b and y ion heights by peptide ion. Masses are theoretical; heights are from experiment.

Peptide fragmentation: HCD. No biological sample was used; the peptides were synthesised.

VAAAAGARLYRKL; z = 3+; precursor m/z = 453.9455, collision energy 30
132.102 10 y1
171.113 150 b2
242.150 30 b3
488.806 40 y8^2
524.325 100 y9^2
559.843 200 y10^2
595.362 999 y11^2
630.880 759 y12^2

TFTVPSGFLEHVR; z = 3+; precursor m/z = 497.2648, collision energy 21
249.123 150 b2
350.171 40 b3
521.277 999 y9^2
540.289 20 y4
570.812 100 y10^2
621.336 320 y11^2
653.373 10 y5
694.870 20 y12^2
1041.548 50 y9

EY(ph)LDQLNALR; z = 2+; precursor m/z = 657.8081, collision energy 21
175.119 300 y1
288.203 310 y2
359.240 500 y3
373.080 280 b2
471.772 30 y8^2
473.283 999 y4
486.164 140 b3
586.367 619 y5
593.287 30 y9^2
601.191 90 b4
714.426 320 y6
729.249 90 b5
829.453 480 y7
842.333 120 b6
942.537 360 y8
956.376 40 b7
1027.413 40 b8
1140.497 50 b9

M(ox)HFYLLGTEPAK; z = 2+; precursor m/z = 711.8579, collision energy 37
147.113 350 y1
218.150 230 y2
285.102 599 b2
315.203 999 y3
432.170 350 b3
444.245 90 y4
496.277 30 y9^2
545.293 40 y5
595.233 160 b4
602.314 230 y6
638.340 50 y11^2
708.317 150 b5
715.398 190 y7
821.401 60 b6
828.483 140 y8
878.423 30 b7
979.471 20 b8
991.546 190 y9
1108.513 20 b9
1138.614 190 y10
1275.673 20 y11